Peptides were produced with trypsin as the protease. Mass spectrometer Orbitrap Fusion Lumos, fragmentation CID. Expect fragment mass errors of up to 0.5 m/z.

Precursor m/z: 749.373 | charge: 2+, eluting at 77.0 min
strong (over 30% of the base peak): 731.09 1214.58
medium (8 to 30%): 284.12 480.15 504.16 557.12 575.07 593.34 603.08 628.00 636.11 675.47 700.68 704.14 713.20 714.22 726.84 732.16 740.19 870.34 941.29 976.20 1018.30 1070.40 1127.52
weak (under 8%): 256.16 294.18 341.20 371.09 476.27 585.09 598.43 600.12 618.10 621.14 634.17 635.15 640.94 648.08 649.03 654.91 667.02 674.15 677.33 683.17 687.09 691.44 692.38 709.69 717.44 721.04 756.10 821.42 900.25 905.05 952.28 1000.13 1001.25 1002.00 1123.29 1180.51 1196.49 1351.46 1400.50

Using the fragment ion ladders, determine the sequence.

The precursor m/z of 749.373 at charge 2+ translates to a neutral mass of 1496.731 Da.

y-ion series, C-terminus onward, starting at 19.018 (water plus a proton):
y2 294.18: +275.16 = a gap, perhaps F + K/Q, or K/Q + M(+15.99)
y ion 480.15: +185.97 = a gap, perhaps W, or A + D, or E + G, or S + V
y ion 593.34: +113.19 = L/I
y ion 870.34: +277.00 = a gap, perhaps N + Y
y ion 941.29: +70.95 = A
y ion 1070.40: +129.11 = E
y ion 1127.52: +57.12 = G
y ion 1214.58: +87.06 = S
y ion 1400.50: +185.92 = W
From the end of the y ladder to the whole peptide (MH+): 97.24 = P

b ions, from the N-terminus, starting at a proton (1.007):
b2 284.12: +283.11 = a gap, perhaps P + W
b3 371.09: +86.97 = S
b ion 557.12: +186.03 = a gap, perhaps W, or A + D, or E + G, or S + V
b ion 628.00: +70.88 = A
b ion 1018.30: +390.30 = an unread stretch
b ion 1351.46: +333.16 = a gap, perhaps F + W, or M(+15.99) + W
MH+ - H2O - last b ion: 128.27 = K/Q

The complement of y 294.18 lies 146.89 from b 1351.46: F

Putting the steps together: PWSGEA[277.00 Da]L[185.97 Da]F(K/Q). This is not a full sequence. L is written for L/I.

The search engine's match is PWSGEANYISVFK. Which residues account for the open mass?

277.00 Da is NY, whose residues add up to 277.106.
185.97 Da is SV, whose residues add up to 186.100.
Total: 1496.730 Da calculated, 1496.731 Da from the precursor.

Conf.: 0.99
Interpreted peaks:
m/z 294.18: y(2)
m/z 480.15: y(4)
m/z 593.34: y(5)
m/z 870.34: y(7)
m/z 941.29: y(8)
m/z 1070.40: y(9)
m/z 1127.52: y(10)
m/z 1214.58: y(11)
m/z 1400.50: y(12)
m/z 700.68: y(12)(2+)
m/z 284.12: b(2)
m/z 371.09: b(3)
m/z 557.12: b(5)
m/z 628.00: b(6)
m/z 1018.30: b(9)
m/z 1351.46: b(12)
m/z 1196.49: y(11)-H2O
m/z 1001.25: b(9)-NH3
m/z 256.16: a(2)
m/z 600.12: a(6)
m/z 740.19: precursor-H2O(2+)